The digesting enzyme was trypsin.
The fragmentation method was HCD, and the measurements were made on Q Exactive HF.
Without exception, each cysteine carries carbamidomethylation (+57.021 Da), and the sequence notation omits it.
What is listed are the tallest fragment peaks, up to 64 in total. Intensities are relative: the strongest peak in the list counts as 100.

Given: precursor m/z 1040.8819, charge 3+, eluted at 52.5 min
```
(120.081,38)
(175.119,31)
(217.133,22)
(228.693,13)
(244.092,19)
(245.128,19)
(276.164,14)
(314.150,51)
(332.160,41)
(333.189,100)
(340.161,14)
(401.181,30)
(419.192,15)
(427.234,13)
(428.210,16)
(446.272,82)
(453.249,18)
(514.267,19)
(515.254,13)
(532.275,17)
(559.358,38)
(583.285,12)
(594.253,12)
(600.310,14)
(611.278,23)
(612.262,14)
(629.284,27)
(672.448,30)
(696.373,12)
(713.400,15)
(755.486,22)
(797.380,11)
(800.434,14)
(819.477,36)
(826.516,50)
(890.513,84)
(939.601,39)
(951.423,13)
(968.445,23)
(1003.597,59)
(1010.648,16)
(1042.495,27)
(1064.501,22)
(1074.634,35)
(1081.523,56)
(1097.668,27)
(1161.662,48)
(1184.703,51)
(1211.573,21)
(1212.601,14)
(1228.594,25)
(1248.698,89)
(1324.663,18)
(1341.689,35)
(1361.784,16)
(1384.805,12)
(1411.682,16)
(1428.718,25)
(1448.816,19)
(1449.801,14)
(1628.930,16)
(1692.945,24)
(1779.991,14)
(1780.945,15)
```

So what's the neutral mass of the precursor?
First m/z − 1.00728, then × 3: 3119.624 Da.

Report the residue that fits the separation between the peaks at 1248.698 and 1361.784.
A difference of 113.086 is observed; it matches leucine or isoleucine (L/I), residue mass 113.084.

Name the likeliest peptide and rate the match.
ALNESNPAGNIFISPFSISSALAM[Oxidation]ILLGTR, high, 99%

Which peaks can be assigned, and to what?
120.081	imm F
175.119	y1
217.133	int. PF-CO
244.092	int. NE
245.128	int. PF
276.164	y2
314.150	int. SPF-H2O
332.160	int. SPF
333.189	y3
340.161	int. NPAG
419.192	int. SPFS
428.210	b4
446.272	y4
453.249	int. PAGNI
515.254	b5
532.275	int. PFSIS
559.358	y5
600.310	int. PAGNIF
611.278	b6-H2O
612.262	b6-NH3
629.284	b6
672.448	y6
797.380	b8
819.477	y7
826.516	y8-CH4SO
890.513	y8
939.601	y9-CH4SO
951.423	b10-NH3
968.445	b10
1003.597	y9
1064.501	b11-NH3
1074.634	y10
1081.523	b11
1097.668	y11-CH4SO
1161.662	y11
1184.703	y12-CH4SO
1211.573	b12-NH3
1228.594	b12
1248.698	y12
1324.663	b13-NH3
1341.689	b13
1361.784	y13
1411.682	b14-NH3
1428.718	b14
1448.816	y14
1628.930	y16-CH4SO
1692.945	y16
1779.991	y17

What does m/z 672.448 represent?
The m/z 672.448 peak is y6, meaning the last 6 residues (ILLGTR), charge 1+.

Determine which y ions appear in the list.
y1, y2, y3, y4, y5, y6, y7, y8, y9, y10, y11, y12, y13, y14, y16 and y17.